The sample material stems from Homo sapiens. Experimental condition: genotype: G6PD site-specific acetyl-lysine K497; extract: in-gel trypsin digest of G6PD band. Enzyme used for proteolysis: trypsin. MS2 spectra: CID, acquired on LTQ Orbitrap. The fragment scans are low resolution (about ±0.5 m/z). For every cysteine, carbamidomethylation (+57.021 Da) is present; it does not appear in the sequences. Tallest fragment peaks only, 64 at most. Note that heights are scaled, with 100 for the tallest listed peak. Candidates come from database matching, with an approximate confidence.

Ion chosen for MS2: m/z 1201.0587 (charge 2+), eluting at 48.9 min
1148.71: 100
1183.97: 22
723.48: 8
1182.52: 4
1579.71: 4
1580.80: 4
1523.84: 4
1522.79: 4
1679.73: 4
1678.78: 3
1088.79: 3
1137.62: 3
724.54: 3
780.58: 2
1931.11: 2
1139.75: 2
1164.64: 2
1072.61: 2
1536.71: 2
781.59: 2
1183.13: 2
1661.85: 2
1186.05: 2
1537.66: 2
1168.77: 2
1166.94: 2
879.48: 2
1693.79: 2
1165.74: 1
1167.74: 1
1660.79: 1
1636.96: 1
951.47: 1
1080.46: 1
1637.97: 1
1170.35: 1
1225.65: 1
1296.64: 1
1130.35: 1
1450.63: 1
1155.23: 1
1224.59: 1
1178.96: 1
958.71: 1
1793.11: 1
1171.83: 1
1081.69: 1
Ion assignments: no assignments
Rank 1: unassigned